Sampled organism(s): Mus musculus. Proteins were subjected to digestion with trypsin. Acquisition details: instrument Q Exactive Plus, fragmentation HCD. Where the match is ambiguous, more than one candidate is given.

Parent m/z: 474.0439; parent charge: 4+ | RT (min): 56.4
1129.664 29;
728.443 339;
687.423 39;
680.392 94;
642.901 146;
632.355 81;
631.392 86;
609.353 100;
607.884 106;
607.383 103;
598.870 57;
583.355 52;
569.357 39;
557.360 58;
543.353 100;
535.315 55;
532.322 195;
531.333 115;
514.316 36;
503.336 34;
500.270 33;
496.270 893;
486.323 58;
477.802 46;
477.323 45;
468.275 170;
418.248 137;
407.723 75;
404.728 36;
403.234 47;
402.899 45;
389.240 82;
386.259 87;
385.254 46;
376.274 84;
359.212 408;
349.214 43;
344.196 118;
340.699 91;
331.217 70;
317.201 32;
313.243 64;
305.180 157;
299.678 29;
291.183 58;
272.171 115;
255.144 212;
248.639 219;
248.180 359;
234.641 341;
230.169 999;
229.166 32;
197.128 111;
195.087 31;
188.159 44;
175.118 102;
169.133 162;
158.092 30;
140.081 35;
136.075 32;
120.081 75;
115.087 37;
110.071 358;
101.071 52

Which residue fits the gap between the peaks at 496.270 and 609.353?
A difference of 113.083 is observed; it matches leucine or isoleucine (L/I), residue mass 113.084.

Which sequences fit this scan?
[TMT6plex]-EHLAQK[TMT6plex]PVFLPR (90%)

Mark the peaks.
immonium Q at 101.071; immonium H at 110.071; immonium F at 120.081; y(1)-NH3 at 158.092; PV-CO internal at 169.133; y(1) at 175.118; PV internal at 197.128; whole tag at 230.169; b(2)++ at 248.639; y(2)-NH3 at 255.144; y(2) at 272.171; b(3)++ at 305.180; a(1) at 331.217; b(4)++ at 340.699; PVF internal at 344.196; b(1) at 359.212; y(3) at 385.254; b(6)+++ at 389.240; b(5)++ at 404.728; a(2) at 468.275; QK[TMT6plex] internal at 486.323; b(2) at 496.270; y(4) at 532.322; y(7)++ at 543.353; AQK[TMT6plex] internal at 557.360; b(6)++ at 583.355; y(8)-NH3++ at 598.870; y(8)++ at 607.383; y(8)++ M+1 at 607.884; b(3) at 609.353; y(5) at 631.392; y(9)++ at 642.901; b(4) at 680.392; y(6) at 728.443